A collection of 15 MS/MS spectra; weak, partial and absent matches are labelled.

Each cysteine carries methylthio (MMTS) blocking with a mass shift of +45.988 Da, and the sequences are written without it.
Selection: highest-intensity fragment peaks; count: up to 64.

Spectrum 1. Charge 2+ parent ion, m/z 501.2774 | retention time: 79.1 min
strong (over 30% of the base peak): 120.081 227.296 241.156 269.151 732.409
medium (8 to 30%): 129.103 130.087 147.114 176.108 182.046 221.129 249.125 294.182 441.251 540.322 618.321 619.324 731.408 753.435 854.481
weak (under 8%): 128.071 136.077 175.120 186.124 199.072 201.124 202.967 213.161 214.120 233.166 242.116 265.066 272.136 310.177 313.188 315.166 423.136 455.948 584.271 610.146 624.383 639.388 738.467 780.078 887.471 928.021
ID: FTNVVFFK, probability 0.99
Peak annotations:
- 147.114: y1
- 294.182: y2
- 441.251: y3
- 540.322: y4
- 639.388: y5
- 753.435: y6
- 854.481: y7
- 249.125: b2
- 129.103: y1-18
- 130.087: y1-17
- 221.129: a2
- 313.188: int NVV
- 315.166: int TNV
- 120.081: immonium F

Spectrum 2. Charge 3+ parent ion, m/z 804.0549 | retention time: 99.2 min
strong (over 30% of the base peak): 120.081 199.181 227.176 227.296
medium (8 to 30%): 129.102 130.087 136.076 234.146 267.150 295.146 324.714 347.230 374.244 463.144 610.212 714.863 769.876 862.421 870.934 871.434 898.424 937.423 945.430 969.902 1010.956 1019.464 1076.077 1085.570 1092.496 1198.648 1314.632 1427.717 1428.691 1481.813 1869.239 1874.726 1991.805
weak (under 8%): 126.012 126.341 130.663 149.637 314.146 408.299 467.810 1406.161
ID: LLFFCGQQINDTSNHDALLSK, probability 0.90
Peak annotations:
- 234.146: y2
- 347.230: y3
- 1085.570: y10
- 1314.632: y12
- 1427.717: y13
- 870.934: y16^2+
- 945.430: y17^2+
- 1092.496: y19^2+
- 227.176: b2
- 374.244: b3
- 129.102: y1-18
- 130.087: y1-17
- 769.876: y14-17^2+
- 862.421: y16-17^2+
- 199.181: a2
- 267.150: int FF-28
- 295.146: int FF
- 314.146: int GQQ
- 463.144: int CGQQ
- 120.081: immonium F
- 871.434: y16^2+ 13C

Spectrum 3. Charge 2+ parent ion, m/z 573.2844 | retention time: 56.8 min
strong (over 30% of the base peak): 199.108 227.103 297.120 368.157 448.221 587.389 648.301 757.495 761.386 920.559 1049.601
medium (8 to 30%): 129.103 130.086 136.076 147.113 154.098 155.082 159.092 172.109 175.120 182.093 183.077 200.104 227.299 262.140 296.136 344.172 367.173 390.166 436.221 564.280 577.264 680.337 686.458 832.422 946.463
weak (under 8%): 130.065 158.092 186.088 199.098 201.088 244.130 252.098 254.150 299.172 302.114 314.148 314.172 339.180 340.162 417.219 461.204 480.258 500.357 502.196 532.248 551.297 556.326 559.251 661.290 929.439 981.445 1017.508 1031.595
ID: QANAIAEWDK, probability 0.99
Peak annotations:
- 147.113: y1
- 262.140: y2
- 448.221: y3
- 577.264: y4
- 648.301: y5
- 761.386: y6
- 832.422: y7
- 946.463: y8
- 1017.508: y9
- 200.104: b2
- 314.148: b3
- 129.103: y1-18
- 130.086: y1-17
- 244.130: y2-18
- 559.251: y4-18
- 929.439: y8-17
- 182.093: b2-18
- 183.077: b2-17
- 296.136: b3-18
- 297.120: b3-17
- 367.173: b4-18
- 368.157: b4-17
- 480.258: b5-18
- 551.297: b6-18
- 680.337: b7-18
- 981.445: b9-18
- 172.109: a2
- 564.280: p-18^2+
- 158.092: int AN-28
- 186.088: int AN
- 201.088: int AE
- 299.172: int NAI
- 302.114: int WD
- 314.172: int IAE
- 502.196: int AEWD
- 159.092: immonium W

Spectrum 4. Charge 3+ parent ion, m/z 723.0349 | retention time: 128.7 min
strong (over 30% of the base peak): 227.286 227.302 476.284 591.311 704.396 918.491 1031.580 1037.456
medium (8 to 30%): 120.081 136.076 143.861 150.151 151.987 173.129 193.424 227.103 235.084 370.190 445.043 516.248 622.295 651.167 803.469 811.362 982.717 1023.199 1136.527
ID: QYGLAYDPEVLDVLDTLSR, probability 0.90
Peak annotations:
- 476.284: y4
- 591.311: y5
- 704.396: y6
- 803.469: y7
- 918.491: y8
- 1031.580: y9
- 811.362: b7
- 1037.456: b9
- 1136.527: b10
- 516.248: b5-17
- 227.103: int PE
- 136.076: immonium Y

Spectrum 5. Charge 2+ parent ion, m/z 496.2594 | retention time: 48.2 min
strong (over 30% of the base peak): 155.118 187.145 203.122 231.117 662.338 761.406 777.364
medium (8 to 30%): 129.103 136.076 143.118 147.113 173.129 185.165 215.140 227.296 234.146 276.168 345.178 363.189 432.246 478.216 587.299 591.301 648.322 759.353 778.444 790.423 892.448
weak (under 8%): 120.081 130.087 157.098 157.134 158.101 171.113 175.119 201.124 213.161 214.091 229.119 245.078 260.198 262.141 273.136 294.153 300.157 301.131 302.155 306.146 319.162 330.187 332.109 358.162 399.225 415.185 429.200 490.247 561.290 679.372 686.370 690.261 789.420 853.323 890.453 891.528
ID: VMVAIDESK, probability 0.99
Peak annotations:
- 147.113: y1
- 234.146: y2
- 363.189: y3
- 478.216: y4
- 591.301: y5
- 662.338: y6
- 761.406: y7
- 892.448: y8
- 231.117: b2
- 330.187: b3
- 129.103: y1-18
- 130.087: y1-17
- 345.178: y3-18
- 203.122: a2
- 143.118: int VA-28
- 171.113: int VA
- 201.124: int ID-28
- 229.119: int ID
- 245.078: int DE
- 300.157: int AID
- 302.155: int MVA
- 332.109: int DES
- 358.162: int IDE
- 399.225: int VAID
- 429.200: int AIDE

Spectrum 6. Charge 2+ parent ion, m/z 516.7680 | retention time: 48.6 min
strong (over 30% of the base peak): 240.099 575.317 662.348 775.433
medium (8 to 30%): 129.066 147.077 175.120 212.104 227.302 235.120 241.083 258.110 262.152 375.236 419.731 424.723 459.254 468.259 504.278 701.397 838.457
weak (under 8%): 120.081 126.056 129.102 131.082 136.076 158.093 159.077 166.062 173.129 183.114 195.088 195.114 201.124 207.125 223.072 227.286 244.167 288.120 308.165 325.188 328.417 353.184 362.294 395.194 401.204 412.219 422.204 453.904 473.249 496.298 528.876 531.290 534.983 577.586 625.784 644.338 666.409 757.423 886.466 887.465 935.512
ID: EQLSAELSR, probability 0.99
Peak annotations:
- 175.120: y1
- 262.152: y2
- 375.236: y3
- 504.278: y4
- 575.317: y5
- 662.348: y6
- 775.433: y7
- 258.110: b2
- 158.093: y1-17
- 644.338: y6-18
- 757.423: y7-18
- 886.466: y8-17
- 240.099: b2-18
- 241.083: b2-17
- 353.184: b3-18
- 131.082: int SA-28
- 159.077: int SA
- 173.129: int LS-28
- 183.114: int LS-18
- 201.124: int LS
- 288.120: int SAE
- 401.204: int LSAE

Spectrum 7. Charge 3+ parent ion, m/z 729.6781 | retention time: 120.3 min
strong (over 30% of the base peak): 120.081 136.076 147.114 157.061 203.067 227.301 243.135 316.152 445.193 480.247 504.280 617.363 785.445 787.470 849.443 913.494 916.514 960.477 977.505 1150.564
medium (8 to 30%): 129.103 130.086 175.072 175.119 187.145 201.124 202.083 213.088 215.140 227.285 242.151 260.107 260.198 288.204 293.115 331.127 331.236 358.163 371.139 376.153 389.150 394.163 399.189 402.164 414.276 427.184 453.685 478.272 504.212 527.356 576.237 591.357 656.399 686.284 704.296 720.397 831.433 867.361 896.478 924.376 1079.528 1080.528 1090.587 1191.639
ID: SDLEMQYETLQEELM(+15.99)ALK, probability 0.99
Peak annotations:
- 147.114: y1
- 260.198: y2
- 331.236: y3
- 478.272: y4
- 591.357: y5
- 720.397: y6
- 849.443: y7
- 977.505: y8
- 1090.587: y9
- 1191.639: y10
- 203.067: b2
- 316.152: b3
- 445.193: b4
- 576.237: b5
- 704.296: b6
- 867.361: b7
- 129.103: y1-18
- 130.086: y1-17
- 414.276: y4-64
- 527.356: y5-64
- 656.399: y6-64
- 785.445: y7-64
- 831.433: y7-18
- 960.477: y8-17
- 480.247: y8-18^2+
- 427.184: b4-18
- 686.284: b6-18
- 175.072: a2
- 358.163: int DLE
- 371.139: int EMQ-18
- 376.153: int YET-18
- 389.150: int EMQ
- 394.163: int YET
- 136.076: immonium Y

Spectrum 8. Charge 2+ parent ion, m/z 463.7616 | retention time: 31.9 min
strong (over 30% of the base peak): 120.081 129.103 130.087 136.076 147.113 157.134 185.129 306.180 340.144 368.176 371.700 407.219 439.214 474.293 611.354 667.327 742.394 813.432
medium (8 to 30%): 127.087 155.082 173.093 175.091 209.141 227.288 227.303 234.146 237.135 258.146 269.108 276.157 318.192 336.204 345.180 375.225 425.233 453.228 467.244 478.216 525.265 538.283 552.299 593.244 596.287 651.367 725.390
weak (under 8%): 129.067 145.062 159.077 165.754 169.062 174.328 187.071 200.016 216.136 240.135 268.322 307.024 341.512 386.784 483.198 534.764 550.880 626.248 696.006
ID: IAMHVVEK, probability 0.99
Peak annotations:
- 147.113: y1
- 276.157: y2
- 375.225: y3
- 474.293: y4
- 611.354: y5
- 306.180: y5^2+
- 742.394: y6
- 371.700: y6^2+
- 813.432: y7
- 407.219: y7^2+
- 185.129: b2
- 453.228: b4
- 552.299: b5
- 651.367: b6
- 129.103: y1-18
- 130.087: y1-17
- 258.146: y2-18
- 157.134: a2
- 425.233: a4
- 209.141: int HV-28
- 237.135: int HV
- 269.108: int MH
- 336.204: int HVV
- 340.144: int AMH
- 368.176: int MHV
- 439.214: int AMHV
- 467.244: int MHVV

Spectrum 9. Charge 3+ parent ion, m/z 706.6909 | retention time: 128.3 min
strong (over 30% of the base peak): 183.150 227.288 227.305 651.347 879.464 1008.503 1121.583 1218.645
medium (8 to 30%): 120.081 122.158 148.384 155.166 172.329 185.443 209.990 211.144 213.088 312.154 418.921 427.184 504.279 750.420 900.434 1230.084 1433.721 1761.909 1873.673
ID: ETVDLENVPIEEVFESLR, probability 0.90
Peak annotations:
- 504.279: y4
- 651.347: y5
- 750.420: y6
- 879.464: y7
- 1008.503: y8
- 1121.583: y9
- 1218.645: y10
- 900.434: b8
- 213.088: b2-18
- 312.154: b3-18
- 427.184: b4-18
- 183.150: int PI-28
- 211.144: int PI
- 120.081: immonium F

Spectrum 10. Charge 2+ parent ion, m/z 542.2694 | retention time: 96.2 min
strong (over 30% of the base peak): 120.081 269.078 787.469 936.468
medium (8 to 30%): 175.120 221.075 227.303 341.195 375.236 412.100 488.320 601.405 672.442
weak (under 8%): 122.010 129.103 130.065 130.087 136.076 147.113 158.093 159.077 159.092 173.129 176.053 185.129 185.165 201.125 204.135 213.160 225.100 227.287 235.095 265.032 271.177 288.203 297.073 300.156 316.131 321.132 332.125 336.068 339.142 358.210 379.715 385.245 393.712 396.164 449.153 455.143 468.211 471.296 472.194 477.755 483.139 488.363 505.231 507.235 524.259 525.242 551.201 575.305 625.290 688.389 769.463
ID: FCDALISIR, probability 0.99
Peak annotations:
- 175.120: y1
- 288.203: y2
- 375.236: y3
- 488.320: y4
- 601.405: y5
- 672.442: y6
- 787.469: y7
- 936.468: y8
- 297.073: b2
- 412.100: b3
- 483.139: b4
- 158.093: y1-17
- 271.177: y2-17
- 358.210: y3-17
- 471.296: y4-17
- 769.463: y7-18
- 269.078: a2
- 455.143: a4
- 173.129: int IS-28
- 185.129: int AL
- 201.125: int IS
- 265.032: int CD
- 300.156: int DAL
- 336.068: int CDA
- 385.245: int ALIS
- 449.153: int CDAL
- 120.081: immonium F

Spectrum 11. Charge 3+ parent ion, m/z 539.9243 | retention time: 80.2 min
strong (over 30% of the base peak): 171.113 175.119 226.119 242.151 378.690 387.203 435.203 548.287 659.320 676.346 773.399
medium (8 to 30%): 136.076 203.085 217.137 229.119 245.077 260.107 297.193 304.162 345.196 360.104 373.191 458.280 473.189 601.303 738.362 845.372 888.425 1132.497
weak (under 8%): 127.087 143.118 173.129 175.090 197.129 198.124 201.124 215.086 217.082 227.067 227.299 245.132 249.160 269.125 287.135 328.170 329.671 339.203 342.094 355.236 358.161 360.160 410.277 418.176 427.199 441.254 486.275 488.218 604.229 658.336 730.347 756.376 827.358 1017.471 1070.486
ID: LGAMLDEDPQLMER, probability 0.99
Peak annotations:
- 175.119: y1
- 304.162: y2
- 435.203: y3
- 548.287: y4
- 676.346: y5
- 773.399: y6
- 387.203: y6^2+
- 888.425: y7
- 1017.471: y8
- 1132.497: y9
- 171.113: b2
- 242.151: b3
- 373.191: b4
- 486.275: b5
- 601.303: b6
- 730.347: b7
- 845.372: b8
- 1070.486: b10
- 287.135: y2-17
- 418.176: y3-17
- 658.336: y5-18
- 659.320: y5-17
- 329.671: y5-18^2+
- 756.376: y6-17
- 378.690: y6-17^2+
- 827.358: b8-18
- 143.118: a2
- 345.196: a4
- 458.280: a5
- 175.090: int AM-28
- 198.124: int PQ-28
- 201.124: int LD-28
- 203.085: int AM
- 217.082: int DE-28
- 217.137: int ML-28
- 226.119: int PQ
- 227.067: int DE-18
- 229.119: int LD
- 245.077: int DE
- 245.132: int ML
- 260.107: int GAM
- 339.203: int PQL
- 342.094: int DED-18
- 358.161: int LDE
- 360.104: int DED
- 360.160: int MLD
- 473.189: int LDED

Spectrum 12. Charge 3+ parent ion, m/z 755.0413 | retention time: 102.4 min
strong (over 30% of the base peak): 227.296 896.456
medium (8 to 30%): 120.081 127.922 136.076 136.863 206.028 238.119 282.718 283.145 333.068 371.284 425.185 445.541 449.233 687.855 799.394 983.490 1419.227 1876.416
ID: YFNVM(+15.99)ILGPTQSPYEGGVFK, probability 0.60
Peak annotations:
- 799.394: y7
- 896.456: y8
- 983.490: y9
- 425.185: b3
- 283.145: a2
- 120.081: immonium F
- 136.076: immonium Y

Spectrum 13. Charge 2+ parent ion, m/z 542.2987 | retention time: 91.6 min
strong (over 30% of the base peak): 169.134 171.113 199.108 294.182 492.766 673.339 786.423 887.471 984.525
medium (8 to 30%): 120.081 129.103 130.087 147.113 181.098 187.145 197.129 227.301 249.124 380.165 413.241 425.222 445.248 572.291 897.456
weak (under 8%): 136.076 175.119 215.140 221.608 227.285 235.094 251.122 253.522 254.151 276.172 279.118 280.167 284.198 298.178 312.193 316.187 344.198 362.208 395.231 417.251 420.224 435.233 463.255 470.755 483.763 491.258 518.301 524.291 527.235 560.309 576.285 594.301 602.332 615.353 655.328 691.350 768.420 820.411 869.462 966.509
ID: VPTITFMFK, probability 0.99
Peak annotations:
- 147.113: y1
- 294.182: y2
- 425.222: y3
- 572.291: y4
- 673.339: y5
- 786.423: y6
- 887.471: y7
- 984.525: y8
- 492.766: y8^2+
- 197.129: b2
- 298.178: b3
- 129.103: y1-18
- 130.087: y1-17
- 276.172: y2-18
- 655.328: y5-18
- 768.420: y6-18
- 869.462: y7-18
- 435.233: y7-18^2+
- 966.509: y8-18
- 483.763: y8-18^2+
- 280.167: b3-18
- 169.134: a2
- 171.113: int PT-28
- 181.098: int PT-18
- 187.145: int TI-28
- 199.108: int PT
- 215.140: int TI
- 249.124: int TF
- 251.122: int FM-28
- 279.118: int FM
- 312.193: int PTI
- 316.187: int TIT
- 344.198: int ITF-18
- 362.208: int ITF
- 380.165: int TFM
- 413.241: int PTIT
- 463.255: int TITF
- 527.235: int TFMF
- 560.309: int PTITF
- 691.350: int PTITFM
- 120.081: immonium F

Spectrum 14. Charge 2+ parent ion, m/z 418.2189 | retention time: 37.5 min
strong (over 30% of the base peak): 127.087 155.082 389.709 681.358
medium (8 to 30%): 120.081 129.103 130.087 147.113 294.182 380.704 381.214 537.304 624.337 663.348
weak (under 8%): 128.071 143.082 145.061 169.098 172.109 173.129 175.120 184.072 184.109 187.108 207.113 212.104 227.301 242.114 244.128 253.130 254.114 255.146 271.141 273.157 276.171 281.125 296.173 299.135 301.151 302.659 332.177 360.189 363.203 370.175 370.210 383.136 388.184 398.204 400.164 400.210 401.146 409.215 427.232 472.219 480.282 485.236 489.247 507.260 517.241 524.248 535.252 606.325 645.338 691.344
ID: GPGSGVSFK, probability 0.99
Peak annotations:
- 147.113: y1
- 294.182: y2
- 381.214: y3
- 480.282: y4
- 537.304: y5
- 624.337: y6
- 681.358: y7
- 389.709: y8^2+
- 155.082: b2
- 212.104: b3
- 299.135: b4
- 129.103: y1-18
- 130.087: y1-17
- 276.171: y2-18
- 363.203: y3-18
- 606.325: y6-18
- 663.348: y7-18
- 332.177: y7-18^2+
- 380.704: y8-18^2+
- 281.125: b4-18
- 524.248: b7-18
- 127.087: a2
- 184.109: a3
- 271.141: a4
- 409.215: p-18^2+
- 145.061: int GS
- 169.098: int VS-18
- 187.108: int VS
- 242.114: int PGS
- 244.128: int SGV
- 301.151: int GSGV
- 398.204: int PGSGV
- 485.236: int PGSGVS
- 120.081: immonium F

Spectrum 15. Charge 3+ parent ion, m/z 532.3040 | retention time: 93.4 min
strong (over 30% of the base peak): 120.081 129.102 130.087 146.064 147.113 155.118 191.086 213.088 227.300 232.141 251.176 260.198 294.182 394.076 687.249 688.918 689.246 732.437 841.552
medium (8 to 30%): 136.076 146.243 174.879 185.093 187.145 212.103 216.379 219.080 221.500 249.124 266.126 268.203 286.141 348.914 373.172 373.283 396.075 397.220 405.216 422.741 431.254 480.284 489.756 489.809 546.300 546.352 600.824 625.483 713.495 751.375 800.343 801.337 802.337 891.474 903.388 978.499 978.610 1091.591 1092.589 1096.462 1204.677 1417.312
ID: MSGLDLHQLNIILK, probability 0.99
Peak annotations:
- 147.113: y1
- 260.198: y2
- 373.283: y3
- 187.145: y3^2+
- 713.495: y6
- 841.552: y7
- 978.610: y8
- 489.809: y8^2+
- 546.352: y9^2+
- 688.918: y12^2+
- 732.437: y13^2+
- 219.080: b2
- 129.102: y1-18
- 130.087: y1-17
- 191.086: a2
- 286.141: int GLD
- 373.172: int SGLD

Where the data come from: Sample origin: Arabidopsis thaliana. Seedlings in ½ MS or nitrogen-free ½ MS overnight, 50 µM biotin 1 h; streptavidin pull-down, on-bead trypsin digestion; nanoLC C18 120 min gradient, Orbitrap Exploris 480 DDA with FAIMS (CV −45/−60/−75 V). The sample: strain: Col-0; material: seedlings, 7-day-old; extract: streptavidin pull-down of biotinylated proteins, on-bead trypsin digest. The digesting enzyme was trypsin. MS instrument: Orbitrap Exploris 480 | fragmentation: HCD.